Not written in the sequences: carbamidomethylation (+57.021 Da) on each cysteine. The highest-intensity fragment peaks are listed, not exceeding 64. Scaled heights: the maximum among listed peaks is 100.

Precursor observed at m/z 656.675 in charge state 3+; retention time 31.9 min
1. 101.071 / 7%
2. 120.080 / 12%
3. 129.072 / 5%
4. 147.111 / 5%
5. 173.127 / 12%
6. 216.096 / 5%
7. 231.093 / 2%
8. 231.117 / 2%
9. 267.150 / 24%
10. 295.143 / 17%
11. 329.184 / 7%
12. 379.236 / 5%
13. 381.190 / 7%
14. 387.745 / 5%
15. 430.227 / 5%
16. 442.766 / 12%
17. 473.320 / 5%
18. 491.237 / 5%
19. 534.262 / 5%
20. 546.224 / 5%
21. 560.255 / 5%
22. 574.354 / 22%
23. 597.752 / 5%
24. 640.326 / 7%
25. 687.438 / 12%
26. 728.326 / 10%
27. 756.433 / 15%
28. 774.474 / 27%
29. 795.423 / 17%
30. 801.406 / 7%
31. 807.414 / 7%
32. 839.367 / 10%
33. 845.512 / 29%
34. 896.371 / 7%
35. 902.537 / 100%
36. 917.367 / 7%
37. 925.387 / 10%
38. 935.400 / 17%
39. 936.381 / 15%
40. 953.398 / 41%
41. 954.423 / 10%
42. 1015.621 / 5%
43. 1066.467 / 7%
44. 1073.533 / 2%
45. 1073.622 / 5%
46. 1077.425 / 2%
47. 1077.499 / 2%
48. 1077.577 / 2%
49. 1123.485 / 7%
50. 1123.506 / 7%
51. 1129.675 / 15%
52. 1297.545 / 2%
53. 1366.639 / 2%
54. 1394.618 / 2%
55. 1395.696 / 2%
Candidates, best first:
1) FFTEADQGGIGASLTNLVK: high
Mods: none | Chemical formula: C88H138N22O29 | Calculated monoisotopic mass: 1967.0000 Da | Matched intensity: 68% | Residues the ladder does not order: T3-Q7, T15-V18
Fragment matches: {"y1": 147.11, "y5": 574.35, "y6": 687.44, "y7": 774.47, "y7++": 387.75, "y8": 845.51, "y9": 902.54, "y10": 1015.62, "y12": 1129.68, "b2": 295.14, "b7": 839.37, "b8": 896.37, "b9": 953.40, "b10": 1066.47, "b11": 1123.51, "y9-H2O++": 442.77, "b9-H2O": 935.40, "b9-NH3": 936.38, "a2": 267.15, "int. LTN": 329.18, "immonium Q": 101.07, "immonium F": 120.08}

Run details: Conditions of this sample: organism: Schwanniomyces etchellsii; strain: CECT 11406; material: yeast cells. Peptides were generated by digestion with trypsin. Spectra were acquired on TripleTOF 6600+.